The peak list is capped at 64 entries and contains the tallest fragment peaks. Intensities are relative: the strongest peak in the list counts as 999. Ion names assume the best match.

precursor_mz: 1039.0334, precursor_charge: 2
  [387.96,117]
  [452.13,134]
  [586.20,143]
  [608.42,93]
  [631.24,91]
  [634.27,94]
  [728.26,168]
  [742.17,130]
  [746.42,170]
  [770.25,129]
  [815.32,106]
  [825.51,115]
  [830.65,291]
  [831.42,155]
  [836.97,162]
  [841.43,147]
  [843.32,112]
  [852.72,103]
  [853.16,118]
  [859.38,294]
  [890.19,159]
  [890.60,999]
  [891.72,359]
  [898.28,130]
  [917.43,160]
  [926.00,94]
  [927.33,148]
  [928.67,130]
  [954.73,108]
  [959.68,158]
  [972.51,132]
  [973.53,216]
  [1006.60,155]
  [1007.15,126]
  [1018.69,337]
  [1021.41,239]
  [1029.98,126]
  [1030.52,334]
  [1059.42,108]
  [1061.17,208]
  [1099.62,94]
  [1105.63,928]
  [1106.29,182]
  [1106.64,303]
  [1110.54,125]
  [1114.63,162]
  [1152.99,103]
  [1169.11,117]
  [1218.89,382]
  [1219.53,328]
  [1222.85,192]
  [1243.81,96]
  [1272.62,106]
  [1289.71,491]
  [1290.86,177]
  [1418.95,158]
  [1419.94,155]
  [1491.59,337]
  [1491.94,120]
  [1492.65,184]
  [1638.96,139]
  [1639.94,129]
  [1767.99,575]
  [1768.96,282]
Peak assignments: 890.60 = y7; 1018.69 = y8; 1105.63 = y9; 1218.89 = y10; 1289.71 = y11; 1418.95 = y12; 859.38 = b8; 972.51 = b9; 1059.42 = b10; 1638.96 = b15; 1767.99 = b16; 770.25 = b7-H2O; 841.43 = b8-H2O; 631.24 = a6; 1030.52 = prec-H2O^2; 891.72 = y7+i; 1290.86 = y11+i; 1419.94 = y12+i; 1639.94 = b15+i; 1768.96 = b16+i
Best match: LSAEEEEAISKPIQIEYK
Confidence: 90%
Modifications: none | Formula: C92H149N21O33 | Calculated mass: 2076.0627 Da | Mass error: -5.0 ppm | Measured neutral mass: 2076.052 Da | Residues whose order the peaks leave open: L1-E6, P12-I15, Y17-K18

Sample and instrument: The sample was taken from Prymnesium parvum. Conditions of this sample: strain: 12B1; material: lyophilized cell pellet; extract: tryptic peptides (urea/SDS lysate). Enzymatic digestion was performed using trypsin. Measured on Orbitrap Fusion (CID). Expect fragment mass errors of up to 0.5 m/z.